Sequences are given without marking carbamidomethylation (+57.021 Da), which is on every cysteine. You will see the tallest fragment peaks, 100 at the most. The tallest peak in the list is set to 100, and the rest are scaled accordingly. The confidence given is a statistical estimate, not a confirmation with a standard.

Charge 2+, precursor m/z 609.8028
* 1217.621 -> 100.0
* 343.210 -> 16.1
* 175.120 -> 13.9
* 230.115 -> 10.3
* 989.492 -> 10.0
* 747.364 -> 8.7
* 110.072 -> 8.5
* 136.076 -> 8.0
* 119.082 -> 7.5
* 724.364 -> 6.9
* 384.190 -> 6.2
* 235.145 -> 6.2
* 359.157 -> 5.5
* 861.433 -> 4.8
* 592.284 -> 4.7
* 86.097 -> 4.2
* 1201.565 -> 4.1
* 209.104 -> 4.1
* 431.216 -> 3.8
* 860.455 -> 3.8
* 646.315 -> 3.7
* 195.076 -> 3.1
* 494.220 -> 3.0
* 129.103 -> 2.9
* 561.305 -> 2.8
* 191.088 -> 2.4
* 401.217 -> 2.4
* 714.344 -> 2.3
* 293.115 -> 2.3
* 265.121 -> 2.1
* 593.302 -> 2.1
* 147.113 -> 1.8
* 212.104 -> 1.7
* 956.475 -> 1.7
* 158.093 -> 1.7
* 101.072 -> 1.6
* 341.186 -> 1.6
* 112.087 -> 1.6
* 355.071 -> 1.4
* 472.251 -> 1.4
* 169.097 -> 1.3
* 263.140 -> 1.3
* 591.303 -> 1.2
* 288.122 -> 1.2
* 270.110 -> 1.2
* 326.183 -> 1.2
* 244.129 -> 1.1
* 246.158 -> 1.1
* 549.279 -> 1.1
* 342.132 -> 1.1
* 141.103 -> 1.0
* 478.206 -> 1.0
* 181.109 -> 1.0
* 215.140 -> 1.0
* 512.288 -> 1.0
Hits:
1. TQELTSTDPAR | 0.99
Precursor error: +1.8 ppm | Explained intensity: 30% | Bonds covered: 7 of 10 | Source protein: Oligo-1,6-glucosidase (malL2, A0ABY3Z7R1) | Residues: 2-12
Annotation: 86.097 immonium L/I, 101.072 immonium Q, 112.087 immonium R-NH3, 158.093 y_1-NH3, 175.120 y_1, 212.104 b_2-H2O, 230.115 b_2, 246.158 y_2, 326.183 y_3-NH3, 342.132 b_3-NH3, 343.210 y_3, 359.157 b_3, 431.216 internal ELTS, 646.315 y_6, 747.364 y_7, 860.455 y_8, 989.492 y_9

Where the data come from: Derived from Streptomyces rimosus subsp. rimosus. The sample: material: cells. The protease used was trypsin. The measurements were made on Q Exactive HF. Note that fragments of known charge are reported as if singly charged.